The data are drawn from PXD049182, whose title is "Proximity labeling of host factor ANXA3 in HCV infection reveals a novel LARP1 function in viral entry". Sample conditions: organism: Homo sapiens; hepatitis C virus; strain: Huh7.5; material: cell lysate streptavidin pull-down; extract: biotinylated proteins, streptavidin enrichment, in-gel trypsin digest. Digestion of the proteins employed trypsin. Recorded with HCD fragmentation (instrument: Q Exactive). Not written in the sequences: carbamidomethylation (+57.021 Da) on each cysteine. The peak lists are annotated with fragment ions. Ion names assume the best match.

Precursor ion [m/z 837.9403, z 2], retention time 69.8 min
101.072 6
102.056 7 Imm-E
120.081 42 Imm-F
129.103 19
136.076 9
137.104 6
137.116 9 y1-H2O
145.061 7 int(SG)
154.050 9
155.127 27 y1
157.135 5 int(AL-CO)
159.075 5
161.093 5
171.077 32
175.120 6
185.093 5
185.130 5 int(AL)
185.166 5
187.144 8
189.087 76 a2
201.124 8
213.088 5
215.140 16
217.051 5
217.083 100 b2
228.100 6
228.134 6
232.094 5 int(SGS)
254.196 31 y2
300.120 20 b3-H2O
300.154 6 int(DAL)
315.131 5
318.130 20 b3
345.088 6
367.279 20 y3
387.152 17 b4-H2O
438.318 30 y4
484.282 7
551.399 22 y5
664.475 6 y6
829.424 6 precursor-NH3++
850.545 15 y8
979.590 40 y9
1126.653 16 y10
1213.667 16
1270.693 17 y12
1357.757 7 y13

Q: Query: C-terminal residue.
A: Lysine, symbol K.

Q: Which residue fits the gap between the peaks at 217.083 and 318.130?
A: The distance between the peaks is 101.047, which fits the residue mass of threonine (T), 101.048.

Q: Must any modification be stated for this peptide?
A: Yes. What should be reported: a heavy SILAC label on K16.

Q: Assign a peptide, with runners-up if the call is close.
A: SETSGSFEDALLAIVK[+8.0142] (prob. 99%)

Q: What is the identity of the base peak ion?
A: m/z 217.083 is identified as b2, representing the first 2 residues (SE), charge 1+.

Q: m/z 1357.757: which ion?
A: The m/z 1357.757 peak is y13, meaning the last 13 residues (SGSFEDALLAIVK), charge 1+.

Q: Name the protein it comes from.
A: Annexin A4 (ANXA4, P09525, Homo sapiens), residues 226 to 241.